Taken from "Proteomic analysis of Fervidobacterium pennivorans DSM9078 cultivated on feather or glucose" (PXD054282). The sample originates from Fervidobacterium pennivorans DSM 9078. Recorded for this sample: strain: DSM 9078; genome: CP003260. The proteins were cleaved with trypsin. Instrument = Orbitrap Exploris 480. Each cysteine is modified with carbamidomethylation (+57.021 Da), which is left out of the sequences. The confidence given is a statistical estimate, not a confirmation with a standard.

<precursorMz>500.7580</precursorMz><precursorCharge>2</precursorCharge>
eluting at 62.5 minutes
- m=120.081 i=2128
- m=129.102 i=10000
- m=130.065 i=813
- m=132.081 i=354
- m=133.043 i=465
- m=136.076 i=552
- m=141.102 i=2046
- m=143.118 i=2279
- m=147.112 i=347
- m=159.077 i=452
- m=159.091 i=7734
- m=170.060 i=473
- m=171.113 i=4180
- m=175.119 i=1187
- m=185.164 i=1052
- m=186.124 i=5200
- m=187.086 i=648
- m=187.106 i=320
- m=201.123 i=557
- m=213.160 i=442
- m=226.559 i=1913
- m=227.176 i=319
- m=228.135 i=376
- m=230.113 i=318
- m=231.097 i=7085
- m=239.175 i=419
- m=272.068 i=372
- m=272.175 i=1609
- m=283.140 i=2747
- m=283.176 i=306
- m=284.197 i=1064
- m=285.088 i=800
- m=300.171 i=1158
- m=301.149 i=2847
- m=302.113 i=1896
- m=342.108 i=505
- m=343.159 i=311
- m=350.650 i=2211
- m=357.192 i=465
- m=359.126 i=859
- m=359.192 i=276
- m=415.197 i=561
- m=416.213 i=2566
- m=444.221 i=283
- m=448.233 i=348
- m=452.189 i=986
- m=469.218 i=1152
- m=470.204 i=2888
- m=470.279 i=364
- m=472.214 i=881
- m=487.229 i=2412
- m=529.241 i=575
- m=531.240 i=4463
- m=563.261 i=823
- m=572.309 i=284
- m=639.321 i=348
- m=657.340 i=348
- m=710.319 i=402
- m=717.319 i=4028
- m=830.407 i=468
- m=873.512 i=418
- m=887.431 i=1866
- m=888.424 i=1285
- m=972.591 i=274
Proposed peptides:
1. IGLWDGKPD (50%)
2. LGLWDGKPD (50%)
Annotated peaks for the leading candidate:
159.091 → imm. W
231.097 → y2
186.124 → internal GK
531.240 → y5
171.113 → b2
717.319 → y6
301.149 → internal DGK
416.213 → y4
487.229 → internal WDGK
143.118 → a2
350.650 → y6-NH3++
302.113 → internal WD
887.431 → y8
272.175 → internal LW-CO
300.171 → internal LW
284.197 → b3
415.197 → internal LWD
830.407 → y7
357.192 → internal GLW
470.279 → b4
283.176 → internal GKP
444.221 → y8++
359.192 → y3